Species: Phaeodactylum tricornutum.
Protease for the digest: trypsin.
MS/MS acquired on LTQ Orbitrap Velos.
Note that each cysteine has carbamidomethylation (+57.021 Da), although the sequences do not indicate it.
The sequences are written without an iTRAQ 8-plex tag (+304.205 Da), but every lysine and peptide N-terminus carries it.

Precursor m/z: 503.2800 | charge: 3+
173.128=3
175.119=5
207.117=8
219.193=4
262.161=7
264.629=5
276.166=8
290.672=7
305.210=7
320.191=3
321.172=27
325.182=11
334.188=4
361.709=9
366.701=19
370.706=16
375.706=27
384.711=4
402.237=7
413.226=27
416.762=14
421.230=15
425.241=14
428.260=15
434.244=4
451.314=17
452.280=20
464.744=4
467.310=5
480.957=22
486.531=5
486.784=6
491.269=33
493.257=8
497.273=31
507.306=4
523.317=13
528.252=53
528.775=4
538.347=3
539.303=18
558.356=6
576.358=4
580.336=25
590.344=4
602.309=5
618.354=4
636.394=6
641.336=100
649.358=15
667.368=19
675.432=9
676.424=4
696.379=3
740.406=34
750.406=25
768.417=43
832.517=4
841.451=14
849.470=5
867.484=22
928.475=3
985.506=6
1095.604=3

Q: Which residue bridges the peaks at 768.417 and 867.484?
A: A gap of 99.067 fits valine (V), residue mass 99.068.

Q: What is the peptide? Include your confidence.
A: FAGSTVIDHTR
Assignment confidence: 99%

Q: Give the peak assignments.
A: 641.34 [y5] | 528.25 [y4] | 768.42 [b5] | 740.41 [y6] | 497.27 [precursor-H2O+++] | 413.23 [y3] | 321.17 [y5++] | 580.34 [b3] | 750.41 [b5-H2O] | 867.48 [b6] | 452.28 [b1] | 667.37 [b4] | 370.71 [y6++] | 649.36 [b4-H2O] | 421.23 [y7++] | 841.45 [y7] | 523.32 [b2] | 493.26 [y9++] | 207.12 [y3++] | 276.17 [y2] | 305.21 [tag ion] | 985.51 [y9] | 175.12 [y1] | 264.63 [y4++] | 849.47 [b6-H2O] | 464.74 [y8++] | 528.78 [y10++] | 928.48 [y8] | 1095.60 [b8]

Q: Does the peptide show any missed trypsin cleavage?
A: Count: 0.